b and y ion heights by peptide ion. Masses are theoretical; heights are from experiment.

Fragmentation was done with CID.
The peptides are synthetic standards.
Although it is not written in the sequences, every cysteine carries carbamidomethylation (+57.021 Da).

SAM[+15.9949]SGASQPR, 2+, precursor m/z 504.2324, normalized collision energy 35
159.076 4 b2
175.119 14 y1
272.172 92 y2
306.112 10 b3
393.144 28 b4
400.230 36 y3
425.198 100 y8++
450.165 12 b5
460.716 10 y9++
487.262 98 y4
521.202 14 b6
558.299 28 y5
608.234 6 b7
615.321 70 y6
702.353 62 y7
736.293 42 b8
833.346 8 b9
849.388 10 y8

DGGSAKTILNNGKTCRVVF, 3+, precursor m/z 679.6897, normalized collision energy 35
230.077 4 b3
265.155 4 y2
317.109 6 b4
388.146 8 b5
391.205 4 y6++
455.252 6 y7++
479.254 4 b10++
483.763 12 y8++
516.241 12 b6
520.324 10 y4
536.275 8 b11++
540.785 13 y9++
564.786 21 b12++
597.806 29 y10++
617.289 23 b7
628.833 8 b13++
654.348 21 y11++
710.890 17 y12++
730.373 23 b8
759.372 4 b15++
761.414 75 y13++
781.403 100 y6
825.461 62 y14++
837.423 8 b16++
843.457 23 b9
860.980 37 y15++
886.957 10 b17++
904.496 13 y16++
909.497 13 y7
933.007 4 y17++
936.491 19 b18++
957.500 12 b10
966.519 15 y8
1071.543 4 b11
1080.562 6 y9
1128.564 6 b12
1194.605 4 y10

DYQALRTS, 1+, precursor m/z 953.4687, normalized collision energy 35
363.199 2 y3
407.156 3 b3
476.283 1 y4
478.193 6 b4
591.277 3 b5
675.378 1 y6
747.378 11 b6
838.442 100 y7
848.426 6 b7

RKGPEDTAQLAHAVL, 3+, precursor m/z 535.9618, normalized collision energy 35
231.170 1 y2
342.225 5 b3
392.701 1 b7++
428.220 6 b8++
439.278 2 b4
492.249 100 b9++
510.303 4 y5
548.791 3 b10++
584.309 6 b11++
623.388 3 y6
652.839 8 b12++
683.347 2 b6
688.357 27 b13++
737.892 34 b14++
751.446 4 y7
822.483 2 y8
923.531 1 y9